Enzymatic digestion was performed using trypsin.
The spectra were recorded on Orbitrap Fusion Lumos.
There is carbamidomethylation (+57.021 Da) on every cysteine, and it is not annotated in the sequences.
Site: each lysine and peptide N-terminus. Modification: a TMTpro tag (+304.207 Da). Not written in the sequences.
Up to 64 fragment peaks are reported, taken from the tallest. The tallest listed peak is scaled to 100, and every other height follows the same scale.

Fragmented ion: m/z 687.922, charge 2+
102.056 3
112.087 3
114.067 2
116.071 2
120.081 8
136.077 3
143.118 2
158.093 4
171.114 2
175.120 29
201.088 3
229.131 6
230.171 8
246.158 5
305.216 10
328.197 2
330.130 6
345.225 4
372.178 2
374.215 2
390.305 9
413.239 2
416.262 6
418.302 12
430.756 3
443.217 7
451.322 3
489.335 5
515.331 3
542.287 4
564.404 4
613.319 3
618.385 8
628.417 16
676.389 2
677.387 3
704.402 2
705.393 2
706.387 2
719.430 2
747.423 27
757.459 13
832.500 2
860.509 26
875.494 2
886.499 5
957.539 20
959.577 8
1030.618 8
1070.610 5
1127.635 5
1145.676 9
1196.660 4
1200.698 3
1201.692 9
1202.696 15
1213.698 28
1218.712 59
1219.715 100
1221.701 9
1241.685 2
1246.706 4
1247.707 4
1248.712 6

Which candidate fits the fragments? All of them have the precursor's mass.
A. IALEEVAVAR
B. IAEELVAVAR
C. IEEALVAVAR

Answer: B, IAEELVAVAR. Ion matches (b and y): 13 for A, 16 for B and 14 for C.

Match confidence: 99%
Fragment matches:
175.120: y1
747.423: b4
860.509: b5
957.539: y9
628.417: y6
757.459: y7
418.302: b1
305.216: whole tag
390.305: a1
959.577: b6
618.385: b3
1030.618: b7
443.217: AEEL internal
330.130: AEE internal
229.131: y2-NH3
416.262: y4
886.499: y8
489.335: b2
246.158: y2
345.225: y3
158.093: y1-NH3
515.331: y5
112.087: imm(R-NH3)
102.056: imm(E)
413.239: ELVA internal
372.178: EEL internal
719.430: a4
328.197: y3-NH3